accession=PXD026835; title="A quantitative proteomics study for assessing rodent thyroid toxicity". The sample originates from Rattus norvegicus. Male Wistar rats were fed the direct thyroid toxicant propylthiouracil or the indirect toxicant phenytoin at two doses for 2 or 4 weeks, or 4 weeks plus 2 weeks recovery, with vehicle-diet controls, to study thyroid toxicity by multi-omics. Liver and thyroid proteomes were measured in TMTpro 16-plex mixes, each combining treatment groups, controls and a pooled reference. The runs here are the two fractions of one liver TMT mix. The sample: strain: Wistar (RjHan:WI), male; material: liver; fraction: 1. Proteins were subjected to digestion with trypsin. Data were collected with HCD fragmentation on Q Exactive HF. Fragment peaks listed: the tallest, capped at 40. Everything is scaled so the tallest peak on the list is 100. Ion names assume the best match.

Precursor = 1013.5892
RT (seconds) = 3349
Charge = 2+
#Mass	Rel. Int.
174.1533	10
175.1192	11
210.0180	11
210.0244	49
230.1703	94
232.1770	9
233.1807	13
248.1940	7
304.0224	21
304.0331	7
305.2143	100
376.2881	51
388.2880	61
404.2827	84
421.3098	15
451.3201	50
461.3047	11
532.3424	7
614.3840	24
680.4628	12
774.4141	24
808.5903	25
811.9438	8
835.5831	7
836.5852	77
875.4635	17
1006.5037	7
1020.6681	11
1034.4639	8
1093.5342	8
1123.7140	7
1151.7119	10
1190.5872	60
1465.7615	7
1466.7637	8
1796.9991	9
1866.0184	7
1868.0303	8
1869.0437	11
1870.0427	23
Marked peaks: [(451.3201, "y1"), (614.3840, "y2"), (774.4141, "y3"), (875.4635, "y4"), (1006.5037, "y5"), (1093.5342, "y6"), (1190.5872, "y7"), (811.9438, "y8^2+"), (404.2827, "b1"), (836.5852, "b2"), (1020.6681, "b4"), (1151.7119, "b5"), (376.2881, "a1"), (808.5903, "a2"), (1123.7140, "a5"), (305.2143, "cleaved tag")]
Putative peptide: (+304.21)-VK(+304.21)PSMTC(+57.02)YK(+304.21) - 0.99
Mods: a TMTpro tag on the N-terminus, a TMTpro tag on K2, carbamidomethylation on C7 and a TMTpro tag on K9
Bonds covered: 8 of 8
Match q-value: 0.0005
Protein: Methylmalonate-semialdehyde/malonate-semialdehyde dehydrogenase [acylating], mitochondrial (Aldh6a1, Q02253)
Species: Rattus norvegicus